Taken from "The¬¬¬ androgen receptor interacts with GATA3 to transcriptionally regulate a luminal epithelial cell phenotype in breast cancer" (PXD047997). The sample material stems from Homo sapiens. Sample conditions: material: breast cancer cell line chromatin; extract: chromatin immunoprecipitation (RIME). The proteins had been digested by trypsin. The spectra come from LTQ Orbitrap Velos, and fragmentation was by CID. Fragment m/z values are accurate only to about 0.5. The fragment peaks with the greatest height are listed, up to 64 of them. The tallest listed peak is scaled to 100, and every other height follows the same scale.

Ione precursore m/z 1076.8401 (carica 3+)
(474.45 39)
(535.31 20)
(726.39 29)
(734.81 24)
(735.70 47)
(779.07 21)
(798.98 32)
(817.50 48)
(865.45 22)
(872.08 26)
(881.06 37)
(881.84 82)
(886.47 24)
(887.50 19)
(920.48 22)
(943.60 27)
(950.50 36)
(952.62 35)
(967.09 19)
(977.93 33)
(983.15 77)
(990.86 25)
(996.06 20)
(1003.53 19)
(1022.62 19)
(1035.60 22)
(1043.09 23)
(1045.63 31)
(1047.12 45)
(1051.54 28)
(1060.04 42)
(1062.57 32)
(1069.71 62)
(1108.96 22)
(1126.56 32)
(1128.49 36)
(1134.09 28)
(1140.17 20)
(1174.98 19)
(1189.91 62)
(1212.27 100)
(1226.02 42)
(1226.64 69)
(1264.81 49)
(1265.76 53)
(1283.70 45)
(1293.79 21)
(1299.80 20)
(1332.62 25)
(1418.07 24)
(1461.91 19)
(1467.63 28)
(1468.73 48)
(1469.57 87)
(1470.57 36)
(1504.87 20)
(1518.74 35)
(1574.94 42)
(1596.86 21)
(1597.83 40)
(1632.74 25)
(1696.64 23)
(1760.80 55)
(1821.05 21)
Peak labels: 1467.63 = y13 | 1596.86 = y14 | 798.98 = y14^2+ | 1035.60 = y19^2+ | 1062.57 = b8 | 1632.74 = b14 | 881.84 = b15^2+ | 1060.04 = b18^2+ | 1418.07 = b25-H2O^2+
Shortlist:
* (ac)-ERKFMSLQPSISVSEMEPNGTFSNNNSR - strong
Modifications: acetylation on the N-terminus
Formula: C135H214N40O48S2
Source protein: Cysteinyl leukotriene receptor 2 (CYSLTR2, Q9NS75)
Residues: 2-29
Taxon: Homo sapiens